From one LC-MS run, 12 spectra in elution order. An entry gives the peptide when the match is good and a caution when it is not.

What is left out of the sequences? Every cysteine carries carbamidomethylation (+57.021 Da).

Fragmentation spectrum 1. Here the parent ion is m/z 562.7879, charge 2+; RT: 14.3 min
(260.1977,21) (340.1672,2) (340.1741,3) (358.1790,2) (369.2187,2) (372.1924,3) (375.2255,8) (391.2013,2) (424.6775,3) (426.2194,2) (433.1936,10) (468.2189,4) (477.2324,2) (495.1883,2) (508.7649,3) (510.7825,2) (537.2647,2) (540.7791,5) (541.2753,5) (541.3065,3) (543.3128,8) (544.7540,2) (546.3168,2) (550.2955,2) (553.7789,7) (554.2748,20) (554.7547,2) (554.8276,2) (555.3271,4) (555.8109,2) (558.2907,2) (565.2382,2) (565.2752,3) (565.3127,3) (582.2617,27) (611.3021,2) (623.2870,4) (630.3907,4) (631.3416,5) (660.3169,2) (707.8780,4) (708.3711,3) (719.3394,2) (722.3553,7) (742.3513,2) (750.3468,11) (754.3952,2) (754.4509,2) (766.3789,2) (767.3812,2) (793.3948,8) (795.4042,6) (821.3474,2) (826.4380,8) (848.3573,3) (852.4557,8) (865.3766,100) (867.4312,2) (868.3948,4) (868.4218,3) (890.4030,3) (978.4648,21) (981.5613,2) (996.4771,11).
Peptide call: unassigned

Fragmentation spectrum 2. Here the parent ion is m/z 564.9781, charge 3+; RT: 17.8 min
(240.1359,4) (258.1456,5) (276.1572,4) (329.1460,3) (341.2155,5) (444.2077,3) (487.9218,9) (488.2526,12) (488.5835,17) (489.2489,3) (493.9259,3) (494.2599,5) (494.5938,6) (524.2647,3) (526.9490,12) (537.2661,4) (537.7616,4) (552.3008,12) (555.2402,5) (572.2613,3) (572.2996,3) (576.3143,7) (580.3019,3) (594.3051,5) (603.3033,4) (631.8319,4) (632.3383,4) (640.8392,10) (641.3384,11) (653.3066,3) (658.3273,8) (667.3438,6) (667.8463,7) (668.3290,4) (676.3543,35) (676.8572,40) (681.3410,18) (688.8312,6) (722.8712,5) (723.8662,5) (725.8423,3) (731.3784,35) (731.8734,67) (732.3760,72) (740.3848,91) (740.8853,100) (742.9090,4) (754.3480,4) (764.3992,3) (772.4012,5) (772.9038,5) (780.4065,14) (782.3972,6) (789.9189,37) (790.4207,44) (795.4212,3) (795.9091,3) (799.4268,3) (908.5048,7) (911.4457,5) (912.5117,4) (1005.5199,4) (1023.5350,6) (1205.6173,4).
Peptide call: unknown
A peptide near this m/z would explain some peaks: LVQAEKDKVEYLEK (3+), giving 276.1572 (y2+), 341.2155 (b3+), 552.3008 (y4+), 681.3410 (y5+), 908.5048 (y7+), 912.5117 (b8+), 1023.5350 (y8+)

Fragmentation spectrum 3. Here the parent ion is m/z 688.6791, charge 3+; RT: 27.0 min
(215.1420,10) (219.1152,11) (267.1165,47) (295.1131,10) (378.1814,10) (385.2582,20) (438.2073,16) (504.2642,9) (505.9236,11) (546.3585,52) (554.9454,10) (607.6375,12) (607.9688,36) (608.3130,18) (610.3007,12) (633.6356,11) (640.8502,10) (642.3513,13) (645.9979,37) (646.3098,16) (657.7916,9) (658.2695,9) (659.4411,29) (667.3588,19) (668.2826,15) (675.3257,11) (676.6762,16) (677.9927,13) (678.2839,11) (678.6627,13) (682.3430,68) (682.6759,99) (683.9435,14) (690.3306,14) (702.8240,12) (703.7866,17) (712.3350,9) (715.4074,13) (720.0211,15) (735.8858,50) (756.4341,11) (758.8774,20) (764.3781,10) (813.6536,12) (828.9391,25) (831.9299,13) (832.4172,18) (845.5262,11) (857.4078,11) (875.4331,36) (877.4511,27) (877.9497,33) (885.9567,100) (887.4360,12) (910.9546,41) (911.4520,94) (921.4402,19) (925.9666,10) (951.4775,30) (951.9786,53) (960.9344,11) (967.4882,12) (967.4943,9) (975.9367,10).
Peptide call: no confident match

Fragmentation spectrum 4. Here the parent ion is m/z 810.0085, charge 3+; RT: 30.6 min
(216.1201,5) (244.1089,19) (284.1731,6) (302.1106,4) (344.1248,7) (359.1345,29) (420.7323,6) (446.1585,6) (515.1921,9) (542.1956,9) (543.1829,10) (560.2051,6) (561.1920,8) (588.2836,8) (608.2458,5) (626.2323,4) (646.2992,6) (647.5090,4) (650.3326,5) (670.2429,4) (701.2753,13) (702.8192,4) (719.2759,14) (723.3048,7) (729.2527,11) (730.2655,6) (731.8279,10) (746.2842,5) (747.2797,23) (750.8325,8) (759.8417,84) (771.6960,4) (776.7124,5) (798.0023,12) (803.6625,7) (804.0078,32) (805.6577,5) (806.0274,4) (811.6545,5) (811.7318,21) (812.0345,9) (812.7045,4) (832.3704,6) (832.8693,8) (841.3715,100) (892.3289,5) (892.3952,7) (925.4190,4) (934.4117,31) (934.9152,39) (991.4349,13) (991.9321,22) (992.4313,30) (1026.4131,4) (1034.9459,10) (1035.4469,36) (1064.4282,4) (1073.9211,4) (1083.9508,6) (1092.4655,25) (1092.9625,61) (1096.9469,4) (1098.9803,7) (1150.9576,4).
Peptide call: no reliable match

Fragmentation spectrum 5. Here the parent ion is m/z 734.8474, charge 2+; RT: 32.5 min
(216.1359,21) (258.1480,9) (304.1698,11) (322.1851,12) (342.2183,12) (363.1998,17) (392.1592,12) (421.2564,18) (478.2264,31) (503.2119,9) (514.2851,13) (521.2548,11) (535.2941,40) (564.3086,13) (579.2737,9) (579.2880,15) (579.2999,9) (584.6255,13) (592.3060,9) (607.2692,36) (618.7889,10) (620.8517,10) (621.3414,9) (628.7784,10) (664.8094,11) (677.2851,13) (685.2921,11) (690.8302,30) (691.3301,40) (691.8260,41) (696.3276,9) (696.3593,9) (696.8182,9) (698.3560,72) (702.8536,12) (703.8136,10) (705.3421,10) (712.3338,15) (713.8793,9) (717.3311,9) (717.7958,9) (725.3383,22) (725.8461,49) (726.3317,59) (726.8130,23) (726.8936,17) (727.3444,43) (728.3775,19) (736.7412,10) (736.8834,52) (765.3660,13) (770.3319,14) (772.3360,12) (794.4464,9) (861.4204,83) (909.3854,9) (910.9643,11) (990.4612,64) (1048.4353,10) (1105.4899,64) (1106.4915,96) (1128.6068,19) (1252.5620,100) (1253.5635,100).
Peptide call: SKFDEYYNVFR isolated at M+1, probability 0.90
PTMs: none; Share of listed intensity explained: 61%; Order not fixed by the main ion series: F10-R11
Peaks accounted for: 216.1359 (b2+), 322.1851 (y2+), 363.1998 (b3+), 421.2564 (y3+), 478.2264 (b4+), 535.2941 (y4+), 579.2737 (a5+), 607.2692 (b5+), 690.8302 (y10++), 691.3301 (y10++ isotope), 691.8260 (y10++ 2nd isotope), 698.3560 (y5+), 725.3383 (p-H2O++), 725.8461 (p-H2O++ isotope), 770.3319 (b6+), 861.4204 (y6+), 990.4612 (y7+), 1105.4899 (y8+), 1106.4915 (y8+ isotope), 1252.5620 (y9+), 1253.5635 (y9+ isotope)

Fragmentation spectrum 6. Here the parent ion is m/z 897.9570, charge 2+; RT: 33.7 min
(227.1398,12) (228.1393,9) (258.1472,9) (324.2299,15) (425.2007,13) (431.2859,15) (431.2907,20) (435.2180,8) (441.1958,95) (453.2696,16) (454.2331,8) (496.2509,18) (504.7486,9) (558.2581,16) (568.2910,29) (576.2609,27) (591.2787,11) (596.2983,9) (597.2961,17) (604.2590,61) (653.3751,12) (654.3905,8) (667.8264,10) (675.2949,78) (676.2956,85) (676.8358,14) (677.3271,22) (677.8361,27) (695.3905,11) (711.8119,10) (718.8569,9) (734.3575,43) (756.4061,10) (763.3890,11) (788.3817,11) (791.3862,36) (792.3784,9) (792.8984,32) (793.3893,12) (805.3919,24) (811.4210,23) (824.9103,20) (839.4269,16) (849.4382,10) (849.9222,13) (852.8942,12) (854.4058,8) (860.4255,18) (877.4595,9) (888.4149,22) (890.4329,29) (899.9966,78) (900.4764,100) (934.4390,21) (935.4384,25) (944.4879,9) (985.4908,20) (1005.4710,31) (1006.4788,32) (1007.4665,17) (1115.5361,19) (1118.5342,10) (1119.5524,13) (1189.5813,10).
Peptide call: no reliable match

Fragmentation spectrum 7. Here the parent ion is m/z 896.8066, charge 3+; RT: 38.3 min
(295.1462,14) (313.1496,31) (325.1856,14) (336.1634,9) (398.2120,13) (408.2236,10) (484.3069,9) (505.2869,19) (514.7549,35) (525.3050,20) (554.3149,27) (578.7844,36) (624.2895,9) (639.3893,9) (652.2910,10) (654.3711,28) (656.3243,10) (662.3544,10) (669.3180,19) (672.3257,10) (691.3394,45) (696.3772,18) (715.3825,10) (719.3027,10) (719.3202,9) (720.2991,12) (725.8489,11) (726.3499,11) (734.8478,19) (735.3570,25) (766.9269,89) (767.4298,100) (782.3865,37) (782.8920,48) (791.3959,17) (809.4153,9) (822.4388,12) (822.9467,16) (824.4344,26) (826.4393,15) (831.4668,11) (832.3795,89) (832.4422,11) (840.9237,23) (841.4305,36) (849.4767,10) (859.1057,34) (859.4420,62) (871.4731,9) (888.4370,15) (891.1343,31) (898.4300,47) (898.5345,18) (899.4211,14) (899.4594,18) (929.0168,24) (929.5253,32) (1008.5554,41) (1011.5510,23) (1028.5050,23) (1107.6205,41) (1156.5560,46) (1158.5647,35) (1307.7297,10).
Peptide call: none found

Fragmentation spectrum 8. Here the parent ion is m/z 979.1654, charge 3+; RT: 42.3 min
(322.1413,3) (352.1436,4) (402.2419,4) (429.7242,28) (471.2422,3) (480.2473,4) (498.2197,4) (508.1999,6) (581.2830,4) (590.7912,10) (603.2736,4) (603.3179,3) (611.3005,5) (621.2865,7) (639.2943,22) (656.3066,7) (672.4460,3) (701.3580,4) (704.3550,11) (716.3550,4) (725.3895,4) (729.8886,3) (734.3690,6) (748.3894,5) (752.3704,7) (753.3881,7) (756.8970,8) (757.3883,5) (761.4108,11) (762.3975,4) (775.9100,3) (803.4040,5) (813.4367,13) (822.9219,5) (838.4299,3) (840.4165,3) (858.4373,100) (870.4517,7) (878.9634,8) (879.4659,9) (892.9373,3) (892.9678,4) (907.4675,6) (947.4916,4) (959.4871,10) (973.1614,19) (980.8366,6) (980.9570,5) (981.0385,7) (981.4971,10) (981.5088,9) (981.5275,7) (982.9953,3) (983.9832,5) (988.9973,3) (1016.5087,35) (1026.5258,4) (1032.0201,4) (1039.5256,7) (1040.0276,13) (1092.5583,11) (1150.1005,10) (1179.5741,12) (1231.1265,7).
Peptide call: not identified

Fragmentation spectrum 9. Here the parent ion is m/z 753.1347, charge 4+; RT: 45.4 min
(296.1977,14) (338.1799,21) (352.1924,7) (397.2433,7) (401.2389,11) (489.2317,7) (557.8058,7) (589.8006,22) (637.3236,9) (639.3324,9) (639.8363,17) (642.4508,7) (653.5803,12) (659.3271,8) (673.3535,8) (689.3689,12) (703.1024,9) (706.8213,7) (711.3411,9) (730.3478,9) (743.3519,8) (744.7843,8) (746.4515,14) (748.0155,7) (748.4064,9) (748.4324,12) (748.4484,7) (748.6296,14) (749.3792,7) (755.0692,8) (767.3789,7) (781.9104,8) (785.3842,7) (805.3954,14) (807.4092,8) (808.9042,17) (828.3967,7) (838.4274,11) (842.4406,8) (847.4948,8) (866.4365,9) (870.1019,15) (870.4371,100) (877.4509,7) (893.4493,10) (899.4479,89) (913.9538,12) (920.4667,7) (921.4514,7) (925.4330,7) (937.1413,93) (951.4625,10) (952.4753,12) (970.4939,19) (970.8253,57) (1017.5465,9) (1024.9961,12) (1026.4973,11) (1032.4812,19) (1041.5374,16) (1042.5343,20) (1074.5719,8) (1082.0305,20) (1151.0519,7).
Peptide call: none found

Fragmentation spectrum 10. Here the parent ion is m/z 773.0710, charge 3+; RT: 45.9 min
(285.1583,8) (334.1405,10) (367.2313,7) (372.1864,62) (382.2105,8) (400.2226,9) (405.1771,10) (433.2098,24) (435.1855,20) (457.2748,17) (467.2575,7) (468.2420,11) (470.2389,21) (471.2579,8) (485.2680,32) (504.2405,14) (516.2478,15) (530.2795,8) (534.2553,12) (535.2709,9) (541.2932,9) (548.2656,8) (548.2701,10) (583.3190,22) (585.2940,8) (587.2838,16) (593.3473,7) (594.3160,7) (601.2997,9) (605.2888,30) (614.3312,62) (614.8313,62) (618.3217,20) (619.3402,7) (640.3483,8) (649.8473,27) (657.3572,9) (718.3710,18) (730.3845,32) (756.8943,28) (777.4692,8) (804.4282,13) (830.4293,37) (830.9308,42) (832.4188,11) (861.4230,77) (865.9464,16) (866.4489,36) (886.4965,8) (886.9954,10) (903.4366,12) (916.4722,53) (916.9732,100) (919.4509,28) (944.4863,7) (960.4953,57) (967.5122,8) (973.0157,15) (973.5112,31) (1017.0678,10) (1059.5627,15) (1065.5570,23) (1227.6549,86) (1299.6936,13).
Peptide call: not identified
A peptide near this m/z would explain some peaks: SVGQITAFDVAPAVVMFLGEHK (3+), giving 372.1864 (b4+), 470.2389 (y4+), 485.2680 (b5+), 583.3190 (y5+), 657.3572 (b7+), 730.3845 (y6+), 804.4282 (b8+), 861.4230 (y7+), 919.4509 (b9+), 960.4953 (y8+), 1059.5627 (y9+), 1227.6549 (y11+)

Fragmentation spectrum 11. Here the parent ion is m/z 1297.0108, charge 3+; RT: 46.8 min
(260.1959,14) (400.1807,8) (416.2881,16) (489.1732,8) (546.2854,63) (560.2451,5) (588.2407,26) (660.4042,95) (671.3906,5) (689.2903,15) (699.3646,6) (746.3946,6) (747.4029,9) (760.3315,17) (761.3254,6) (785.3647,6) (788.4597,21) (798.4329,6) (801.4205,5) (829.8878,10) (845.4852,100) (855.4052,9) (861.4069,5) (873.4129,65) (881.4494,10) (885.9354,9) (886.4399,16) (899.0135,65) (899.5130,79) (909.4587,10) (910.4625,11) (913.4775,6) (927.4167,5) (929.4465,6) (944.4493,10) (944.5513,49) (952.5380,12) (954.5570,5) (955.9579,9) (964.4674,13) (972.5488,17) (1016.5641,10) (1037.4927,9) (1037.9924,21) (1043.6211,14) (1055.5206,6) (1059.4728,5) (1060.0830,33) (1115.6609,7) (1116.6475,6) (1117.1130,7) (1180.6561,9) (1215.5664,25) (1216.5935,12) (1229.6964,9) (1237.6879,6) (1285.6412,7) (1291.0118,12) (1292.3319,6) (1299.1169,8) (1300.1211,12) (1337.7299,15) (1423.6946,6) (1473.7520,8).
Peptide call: no confident match
A peptide near this m/z would explain some peaks: NENMVTALADGVSNLQISSFPGTVTLNAVVGQPFGVLK (3+), giving 260.1959 (y2+), 416.2881 (y4+), 489.1732 (b4+), 588.2407 (b5+), 660.4042 (y6+), 689.2903 (b6+), 760.3315 (b7+), 845.4852 (y8+), 873.4129 (b8+), 944.4493 (b9+), 944.5513 (y9+), 1043.6211 (y10+), 1059.4728 (b10+), 1215.5664 (b12+)

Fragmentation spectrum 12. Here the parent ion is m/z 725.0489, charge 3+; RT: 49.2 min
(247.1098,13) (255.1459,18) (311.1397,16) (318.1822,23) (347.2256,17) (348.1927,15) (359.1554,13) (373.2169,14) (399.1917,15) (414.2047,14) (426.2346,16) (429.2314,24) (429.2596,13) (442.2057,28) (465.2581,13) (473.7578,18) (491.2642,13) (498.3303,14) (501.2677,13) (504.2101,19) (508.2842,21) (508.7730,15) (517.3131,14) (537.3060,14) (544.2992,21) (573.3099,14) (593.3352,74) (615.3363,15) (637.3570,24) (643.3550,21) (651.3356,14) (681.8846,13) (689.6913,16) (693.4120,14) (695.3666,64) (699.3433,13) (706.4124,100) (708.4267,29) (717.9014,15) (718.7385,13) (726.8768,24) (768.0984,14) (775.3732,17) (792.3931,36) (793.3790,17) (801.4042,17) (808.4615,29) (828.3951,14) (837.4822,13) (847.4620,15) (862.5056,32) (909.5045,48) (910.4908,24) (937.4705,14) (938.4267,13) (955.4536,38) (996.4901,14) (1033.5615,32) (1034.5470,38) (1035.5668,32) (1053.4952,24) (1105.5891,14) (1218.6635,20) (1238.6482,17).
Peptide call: no confident match
A peptide near this m/z would explain some peaks: GATASALYGYLAGNGVLMITTK (3+), giving 593.3352 (y5+), 706.4124 (y6+), 792.3931 (b9+), 862.5056 (y8+), 955.4536 (b10+)

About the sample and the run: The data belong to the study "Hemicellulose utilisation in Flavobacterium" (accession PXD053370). Species: Flavobacterium sp. F52. Recorded for this sample: strain: DSM2064 (UW101); material: whole cells; medium: minimal A medium with glucose. The proteins had been digested by trypsin. The spectra were recorded on Orbitrap Fusion.